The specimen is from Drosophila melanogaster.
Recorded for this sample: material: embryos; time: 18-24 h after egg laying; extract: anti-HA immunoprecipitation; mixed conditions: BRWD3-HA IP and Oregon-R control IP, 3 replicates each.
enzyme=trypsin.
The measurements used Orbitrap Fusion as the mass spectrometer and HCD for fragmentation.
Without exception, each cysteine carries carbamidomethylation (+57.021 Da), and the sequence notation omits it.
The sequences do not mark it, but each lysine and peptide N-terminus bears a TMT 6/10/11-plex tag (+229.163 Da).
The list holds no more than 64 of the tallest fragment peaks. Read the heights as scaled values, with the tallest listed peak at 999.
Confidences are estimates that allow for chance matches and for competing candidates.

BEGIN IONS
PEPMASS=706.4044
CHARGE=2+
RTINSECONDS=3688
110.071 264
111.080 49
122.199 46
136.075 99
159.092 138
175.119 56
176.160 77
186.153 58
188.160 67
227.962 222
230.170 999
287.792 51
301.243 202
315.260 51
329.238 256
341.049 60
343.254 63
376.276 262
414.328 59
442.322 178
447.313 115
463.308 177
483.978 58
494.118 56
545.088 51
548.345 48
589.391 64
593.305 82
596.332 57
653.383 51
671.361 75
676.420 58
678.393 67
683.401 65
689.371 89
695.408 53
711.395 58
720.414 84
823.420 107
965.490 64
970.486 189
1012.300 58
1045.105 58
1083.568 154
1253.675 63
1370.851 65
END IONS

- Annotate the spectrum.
  376.276 y1; 447.313 y2; 823.420 y5; 970.486 y6; 1083.568 y7; 329.238 b1; 442.322 b2; 589.391 b3; 676.420 b4; 965.490 b6; 301.243 a1; 414.328 a2; 230.170 tag ion

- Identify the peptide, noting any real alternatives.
  1. VIFSCEAK (0.99)

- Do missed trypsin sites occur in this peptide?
  No missed cleavages.

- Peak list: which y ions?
  y1, y2, y5, y6 and y7.

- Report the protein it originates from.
  Protein turtle (tutl, Q967D7), residues 362 to 369; it is shared, with other genes numbering 1.

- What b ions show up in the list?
  b1, b2, b3, b4 and b6.